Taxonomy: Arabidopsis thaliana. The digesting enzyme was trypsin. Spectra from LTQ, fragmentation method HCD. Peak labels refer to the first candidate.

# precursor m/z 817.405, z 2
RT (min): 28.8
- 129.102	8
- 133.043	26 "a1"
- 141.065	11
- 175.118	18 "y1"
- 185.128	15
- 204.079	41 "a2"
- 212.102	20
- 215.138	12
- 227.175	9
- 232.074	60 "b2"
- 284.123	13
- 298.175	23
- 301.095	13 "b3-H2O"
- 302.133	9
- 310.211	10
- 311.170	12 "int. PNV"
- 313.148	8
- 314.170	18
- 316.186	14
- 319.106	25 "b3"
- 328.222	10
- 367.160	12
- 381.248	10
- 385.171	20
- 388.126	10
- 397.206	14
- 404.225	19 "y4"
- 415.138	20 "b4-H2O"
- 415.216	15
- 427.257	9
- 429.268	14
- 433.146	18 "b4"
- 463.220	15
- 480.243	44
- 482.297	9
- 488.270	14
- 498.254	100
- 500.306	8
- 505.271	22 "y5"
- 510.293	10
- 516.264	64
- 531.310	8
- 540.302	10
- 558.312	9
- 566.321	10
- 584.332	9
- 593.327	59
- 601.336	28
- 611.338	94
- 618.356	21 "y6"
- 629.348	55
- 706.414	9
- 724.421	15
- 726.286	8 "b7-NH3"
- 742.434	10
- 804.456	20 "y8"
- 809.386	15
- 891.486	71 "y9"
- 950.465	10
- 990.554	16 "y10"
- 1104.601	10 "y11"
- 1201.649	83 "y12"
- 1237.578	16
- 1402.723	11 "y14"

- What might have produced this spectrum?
  C(+57.02)ASNPNVSSVITGATR
Est. probability: 99%

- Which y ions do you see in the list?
  y1, y4, y5, y6, y8, y9, y10, y11, y12 and y14.

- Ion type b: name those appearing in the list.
  b2, b3 and b4.